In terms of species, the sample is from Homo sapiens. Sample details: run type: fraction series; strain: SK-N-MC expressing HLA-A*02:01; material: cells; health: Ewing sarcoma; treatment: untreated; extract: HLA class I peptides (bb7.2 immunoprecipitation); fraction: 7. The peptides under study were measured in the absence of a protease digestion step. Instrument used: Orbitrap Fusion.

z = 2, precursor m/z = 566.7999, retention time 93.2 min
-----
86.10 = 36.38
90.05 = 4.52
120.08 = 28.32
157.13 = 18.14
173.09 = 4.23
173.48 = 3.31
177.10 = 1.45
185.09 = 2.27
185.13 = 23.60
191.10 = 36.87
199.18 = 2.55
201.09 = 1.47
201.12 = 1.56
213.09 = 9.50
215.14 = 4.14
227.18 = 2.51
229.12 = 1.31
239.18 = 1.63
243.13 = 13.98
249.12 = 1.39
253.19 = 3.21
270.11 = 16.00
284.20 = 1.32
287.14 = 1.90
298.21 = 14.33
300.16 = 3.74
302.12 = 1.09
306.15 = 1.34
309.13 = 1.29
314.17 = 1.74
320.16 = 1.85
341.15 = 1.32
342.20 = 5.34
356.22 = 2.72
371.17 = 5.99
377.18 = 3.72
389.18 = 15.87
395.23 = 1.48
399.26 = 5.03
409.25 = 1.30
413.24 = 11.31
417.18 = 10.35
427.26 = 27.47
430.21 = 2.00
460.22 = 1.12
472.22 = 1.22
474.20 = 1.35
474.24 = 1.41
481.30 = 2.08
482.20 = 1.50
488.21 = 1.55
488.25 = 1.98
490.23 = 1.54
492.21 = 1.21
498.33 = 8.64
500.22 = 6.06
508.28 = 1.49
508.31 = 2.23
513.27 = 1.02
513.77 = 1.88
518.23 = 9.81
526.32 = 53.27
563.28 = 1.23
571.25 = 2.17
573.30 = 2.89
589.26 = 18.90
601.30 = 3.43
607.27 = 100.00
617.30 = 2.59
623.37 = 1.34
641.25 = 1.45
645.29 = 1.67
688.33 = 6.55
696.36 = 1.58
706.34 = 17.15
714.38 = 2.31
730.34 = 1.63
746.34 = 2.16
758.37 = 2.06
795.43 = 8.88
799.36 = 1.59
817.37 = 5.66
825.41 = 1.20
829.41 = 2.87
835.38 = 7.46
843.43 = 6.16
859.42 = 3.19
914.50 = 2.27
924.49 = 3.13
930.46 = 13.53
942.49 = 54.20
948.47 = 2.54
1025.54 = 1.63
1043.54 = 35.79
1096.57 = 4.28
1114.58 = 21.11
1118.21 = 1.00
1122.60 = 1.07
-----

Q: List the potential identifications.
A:
  ALIEVPDGFTA: very strong

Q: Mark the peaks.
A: 86.10 = L/I immonium, 90.05 = y1, 120.08 = F immonium, 157.13 = a2, 173.09 = y2-18, 185.09 = int. PD-28, 185.13 = b2, 191.10 = y2, 199.18 = int. LI-28, 201.12 = int. EV-28, 213.09 = int. PD, 215.14 = int. IE-28, 227.18 = int. LI, 229.12 = int. EV, 243.13 = int. IE, 249.12 = int. FT, 270.11 = int. PDG, 298.21 = b3, 306.15 = int. GFT, 320.16 = y3-18, 342.20 = int. IEV, 356.22 = int. LIE, 377.18 = y4-18, 399.26 = a4, 409.25 = b4-18, 417.18 = int. PDGF, 427.26 = b4, 492.21 = y5-18, 498.33 = a5, 508.31 = b5-18, 518.23 = int. PDGFT, 526.32 = b5, 589.26 = y6-18, 607.27 = y6, 623.37 = b6, 688.33 = y7-18, 706.34 = y7, 795.43 = b8, 817.37 = y8-18, 835.38 = y8, 914.50 = a9, 924.49 = b9-18, 930.46 = y9-18, 942.49 = b9, 948.47 = y9, 1025.54 = b10-18, 1043.54 = b10